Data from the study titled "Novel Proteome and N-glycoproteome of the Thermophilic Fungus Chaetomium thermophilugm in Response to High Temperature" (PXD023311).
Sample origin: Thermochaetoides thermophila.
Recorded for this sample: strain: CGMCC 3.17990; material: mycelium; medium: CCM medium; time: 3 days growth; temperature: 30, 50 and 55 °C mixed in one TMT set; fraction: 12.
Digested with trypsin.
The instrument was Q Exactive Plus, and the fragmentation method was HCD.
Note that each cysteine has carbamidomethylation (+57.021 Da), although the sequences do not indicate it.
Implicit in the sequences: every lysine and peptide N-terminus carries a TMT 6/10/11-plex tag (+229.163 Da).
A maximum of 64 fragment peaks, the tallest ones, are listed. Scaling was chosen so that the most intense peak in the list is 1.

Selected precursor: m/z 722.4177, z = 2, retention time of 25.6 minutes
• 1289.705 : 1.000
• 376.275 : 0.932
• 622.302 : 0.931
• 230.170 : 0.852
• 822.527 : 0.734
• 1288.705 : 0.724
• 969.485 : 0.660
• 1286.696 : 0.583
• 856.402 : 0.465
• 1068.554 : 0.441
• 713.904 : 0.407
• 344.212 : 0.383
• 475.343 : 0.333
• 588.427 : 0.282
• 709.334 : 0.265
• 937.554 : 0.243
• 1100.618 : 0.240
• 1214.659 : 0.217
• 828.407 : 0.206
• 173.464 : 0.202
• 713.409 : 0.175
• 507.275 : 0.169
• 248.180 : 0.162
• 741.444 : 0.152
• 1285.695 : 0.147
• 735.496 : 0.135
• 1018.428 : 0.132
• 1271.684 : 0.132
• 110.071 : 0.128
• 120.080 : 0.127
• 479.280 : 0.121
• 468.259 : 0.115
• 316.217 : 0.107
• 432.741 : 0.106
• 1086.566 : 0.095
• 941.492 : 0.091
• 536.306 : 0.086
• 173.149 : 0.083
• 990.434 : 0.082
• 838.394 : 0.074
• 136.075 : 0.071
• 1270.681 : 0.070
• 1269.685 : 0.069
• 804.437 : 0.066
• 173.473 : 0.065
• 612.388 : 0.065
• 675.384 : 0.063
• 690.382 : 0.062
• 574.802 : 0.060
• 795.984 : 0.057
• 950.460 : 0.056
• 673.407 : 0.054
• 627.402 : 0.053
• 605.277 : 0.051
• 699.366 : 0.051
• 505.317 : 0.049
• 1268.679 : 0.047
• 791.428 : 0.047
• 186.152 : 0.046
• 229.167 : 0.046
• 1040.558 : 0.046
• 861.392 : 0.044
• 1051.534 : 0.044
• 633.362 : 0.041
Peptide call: NYN(+0.98)SFLVK
Confidence in the match: 0.99
Calculated mass: 1442.8175 Da
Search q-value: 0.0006
Measured neutral mass: 1442.821 Da
Fragment annotation: 120.080 [imm F], 136.075 [imm Y], 230.170 [intact tag], 316.217 [a1], 344.212 [b1], 376.275 [y1], 475.343 [y2], 479.280 [a2], 507.275 [b2], 588.427 [y3], 605.277 [b3-NH3], 622.302 [b3], 709.334 [b4], 713.409 [p-H2O 2+], 713.904 [p-NH3 2+], 735.496 [y4], 822.527 [y5], 828.407 [a5], 838.394 [b5-H2O], 856.402 [b5], 937.554 [y6], 941.492 [a6], 969.485 [b6], 1040.558 [a7], 1051.534 [b7-NH3], 1068.554 [b7], 1100.618 [y7]